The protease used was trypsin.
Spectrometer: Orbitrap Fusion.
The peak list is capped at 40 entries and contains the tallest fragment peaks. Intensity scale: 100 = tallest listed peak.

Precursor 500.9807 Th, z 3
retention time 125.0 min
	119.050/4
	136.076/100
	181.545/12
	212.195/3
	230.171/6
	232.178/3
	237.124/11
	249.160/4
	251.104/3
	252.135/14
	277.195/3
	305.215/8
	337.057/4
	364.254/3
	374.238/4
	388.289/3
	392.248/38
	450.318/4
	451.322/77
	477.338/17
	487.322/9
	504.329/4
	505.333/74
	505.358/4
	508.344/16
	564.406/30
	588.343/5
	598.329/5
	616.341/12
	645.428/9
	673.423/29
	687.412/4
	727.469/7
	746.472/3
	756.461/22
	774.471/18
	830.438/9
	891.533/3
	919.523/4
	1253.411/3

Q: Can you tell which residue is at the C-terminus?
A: It is lysine (K).

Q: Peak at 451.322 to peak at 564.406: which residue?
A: The gap comes to 113.084. The residue that fits is leucine or isoleucine (L/I), residue mass 113.084.

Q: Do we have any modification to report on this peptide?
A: Yes. Modification entry: a TMTpro tag on the N-terminus and a TMTpro tag on K8.

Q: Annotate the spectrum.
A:
451.322 y1 +K[TMTpro]
564.406 y2 +I
727.469 y3 +Y
392.248 b1 +[TMTpro]-S
505.333 b2 +L
673.423 b4 +PA
774.471 b5 +T
487.322 b2-H2O
756.461 b5-H2O
919.523 b6-H2O
364.254 a1
477.338 a2
645.428 a4
746.472 a5
136.076 immonium Y
305.215 tag ion

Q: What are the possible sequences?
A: [TMTpro]-SLPATYIK[TMTpro] (very strong)

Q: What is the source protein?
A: Regulating synaptic membrane exocytosis protein 3 (Rims3, Q80U57), residues 188 to 195.

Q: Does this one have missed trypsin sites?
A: Zero.

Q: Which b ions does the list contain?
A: b1, b2, b4 and b5.

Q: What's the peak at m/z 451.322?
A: m/z: 451.322 | Ion: y1 | Description: the last residue (K), charge 1+